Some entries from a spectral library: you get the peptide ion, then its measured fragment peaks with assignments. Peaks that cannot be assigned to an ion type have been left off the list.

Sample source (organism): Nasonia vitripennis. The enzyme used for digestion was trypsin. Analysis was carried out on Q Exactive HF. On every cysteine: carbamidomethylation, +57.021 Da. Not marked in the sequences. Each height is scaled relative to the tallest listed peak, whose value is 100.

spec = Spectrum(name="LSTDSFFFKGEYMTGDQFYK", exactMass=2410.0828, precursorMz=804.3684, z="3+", peaks=[(171.076, 11, "int(ST-H2O)"), (173.128, 64, "a2"), (183.113, 13, "b2-H2O"), (189.086, 7, "int(ST)"), (201.123, 57, "b2"), (207.112, 4, "int(SF-CO)"), (217.081, 13, "int(TD)"), (235.107, 10, "int(SF)"), (267.148, 9, "int(FF-CO)"), (276.171, 18, "int(FK)"), (284.160, 16, "b3-H2O"), (286.102, 18, "int(STD-H2O)"), (295.143, 13, "int(FF)"), (301.113, 3, "int(GDQ)"), (304.112, 15, "int(STD)"), (310.175, 35, "y2"), (332.121, 8, "int(DSF-H2O)"), (350.133, 16, "int(DSF)"), (382.176, 14, "int(SFF)"), (391.145, 3, "int(STDS)"), (417.194, 10, "b4"), (429.702, 6, "y7^2"), (451.182, 8, "int(TDSF)"), (457.242, 21, "y3"), (497.199, 7, "int(DSFF)"), (567.291, 8, "y4-H2O"), (568.280, 12, "y4-NH3"), (585.301, 39, "y4"), (700.323, 12, "y5"), (733.834, 21, "y12^2"), (757.349, 64, "y6"), (807.363, 16, "y13^2"), (807.868, 17, "y13^2+i"), (858.395, 100, "y7"), (880.897, 27, "y14^2"), (954.424, 20, "y15^2"), (989.439, 62, "y8"), (997.948, 30, "y16^2"), (1055.461, 22, "y17^2"), (1096.982, 7, "y18-H2O^2"), (1097.485, 10, "y18-NH3^2"), (1105.989, 43, "y18^2"), (1140.503, 8, "y19-H2O^2"), (1149.513, 46, "y19^2"), (1152.499, 51, "y9"), (1259.592, 12, "b11"), (1281.549, 13, "y10"), (1320.553, 8, "y11-H2O"), (1338.565, 95, "y11"), (1466.662, 30, "y12"), (1613.722, 21, "y13")])
Estimated confidence: very high, 99%

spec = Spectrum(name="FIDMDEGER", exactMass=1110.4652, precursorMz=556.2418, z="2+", peaks=[(84.045, 15, "immonium E-H2O"), (86.097, 100, "immonium L/I"), (88.039, 4, "immonium D"), (102.055, 9, "immonium E"), (104.053, 4, "immonium M"), (112.087, 6, "immonium R-NH3"), (120.081, 79, "immonium F"), (158.092, 5, "y1-NH3"), (175.119, 22, "y1"), (233.164, 75, "a2"), (261.158, 14, "b2"), (361.184, 9, "y3"), (376.185, 6, "b3"), (490.226, 15, "y4"), (605.248, 9, "y5"), (736.275, 15, "y6"), (851.313, 66, "y7"), (964.398, 5, "y8")])
Estimated confidence: very high, 99%

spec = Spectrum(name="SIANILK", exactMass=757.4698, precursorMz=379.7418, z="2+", peaks=[(60.045, 3, "a1"), (84.081, 9, "immonium K-NH3"), (86.097, 67, "immonium L/I"), (87.056, 5, "immonium N"), (129.102, 18, "y1-H2O"), (130.086, 6, "y1-NH3"), (147.112, 10, "y1"), (157.133, 1, "int(IA-CO)"), (158.092, 2, "int(AN-CO)"), (173.128, 100, "a2"), (183.113, 1, "b2-H2O"), (185.128, 1, "int(IA)"), (186.087, 12, "int(AN)"), (199.180, 4, "int(IL-CO)"), (200.139, 2, "int(NI-CO)"), (201.123, 12, "b2"), (227.175, 1, "int(IL)"), (228.134, 3, "int(NI)"), (242.186, 2, "y2-H2O"), (260.196, 11, "y2"), (299.171, 19, "int(IAN)"), (373.280, 3, "y3"), (412.254, 3, "int(IANI)"), (487.324, 3, "y4"), (558.360, 29, "y5")])
Estimated confidence: very high, 99%

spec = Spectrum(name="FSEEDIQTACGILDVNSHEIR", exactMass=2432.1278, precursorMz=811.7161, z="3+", peaks=[(175.119, 20, "y1"), (189.086, 6, "int(SE-CO)"), (199.070, 8, "int(SE-H2O)"), (201.123, 16, "int(DI-CO)"), (207.112, 34, "a2"), (212.102, 6, "int(QT-H2O)"), (217.079, 11, "int(SE)"), (229.117, 10, "int(DI)"), (230.115, 11, "int(QT)"), (235.107, 24, "b2"), (241.081, 8, "int(EE-H2O)"), (242.150, 13, "int(IQ)"), (245.075, 8, "int(ED)"), (259.093, 7, "int(EE)"), (288.202, 20, "y2"), (289.095, 6, "int(ACG)"), (331.142, 9, "int(CGI)"), (346.137, 27, "b3-H2O"), (356.108, 12, "int(EED-H2O)"), (364.148, 11, "b3"), (374.118, 14, "int(EED)"), (417.245, 13, "y3"), (461.152, 15, "int(SEED)"), (493.191, 10, "b4"), (541.781, 13, "y9^2"), (554.305, 14, "y4"), (590.203, 13, "b5-H2O"), (608.216, 22, "b5"), (626.834, 9, "y11^2"), (641.338, 19, "y5"), (703.294, 8, "b6-H2O"), (706.850, 19, "y12^2"), (721.300, 9, "b6"), (742.368, 19, "y13^2"), (755.378, 44, "y6"), (792.892, 25, "y14^2"), (847.918, 23, "y15-H2O^2"), (848.410, 58, "y15-NH3^2"), (854.445, 42, "y7"), (856.924, 26, "y15^2"), (904.461, 8, "y16-H2O^2"), (913.462, 24, "y16^2"), (969.474, 76, "y8"), (1026.981, 7, "y18-NH3^2"), (1035.502, 14, "y18^2"), (1082.555, 100, "y9"), (1100.021, 10, "y19^2"), (1143.534, 9, "y20^2"), (1144.032, 14, "y20^2+i"), (1195.644, 11, "y10"), (1252.659, 40, "y11"), (1412.697, 40, "y12"), (1483.734, 21, "y13"), (1584.779, 18, "y14")])
Estimated confidence: very high, 99%